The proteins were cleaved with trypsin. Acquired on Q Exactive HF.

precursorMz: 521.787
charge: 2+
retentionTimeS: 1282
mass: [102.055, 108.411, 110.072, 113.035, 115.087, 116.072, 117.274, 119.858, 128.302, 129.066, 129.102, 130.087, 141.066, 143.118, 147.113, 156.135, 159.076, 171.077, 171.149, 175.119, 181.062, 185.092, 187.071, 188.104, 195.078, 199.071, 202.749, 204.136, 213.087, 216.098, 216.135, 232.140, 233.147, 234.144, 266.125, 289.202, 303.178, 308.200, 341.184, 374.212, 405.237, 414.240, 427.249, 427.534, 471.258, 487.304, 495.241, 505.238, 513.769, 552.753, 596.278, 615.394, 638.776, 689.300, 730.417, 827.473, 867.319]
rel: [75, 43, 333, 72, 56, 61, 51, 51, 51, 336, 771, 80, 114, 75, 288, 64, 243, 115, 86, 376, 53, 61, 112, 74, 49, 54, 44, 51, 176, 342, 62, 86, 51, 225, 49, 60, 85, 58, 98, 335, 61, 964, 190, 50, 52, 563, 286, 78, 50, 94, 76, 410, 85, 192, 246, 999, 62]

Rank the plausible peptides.
1. TNPDKIAQR | high

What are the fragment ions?
175.119 is y1, 185.092 is PD-CO internal, 188.104 is a2, 199.071 is b2-NH3, 213.087 is PD internal, 216.098 is b2, 303.178 is y2, 308.200 is y5(2+), 341.184 is PDK internal, 374.212 is y3, 405.237 is y7-H2O(2+), 414.240 is y7(2+), 471.258 is y8(2+), 487.304 is y4, 615.394 is y5, 730.417 is y6, 827.473 is y7

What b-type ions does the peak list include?
b2.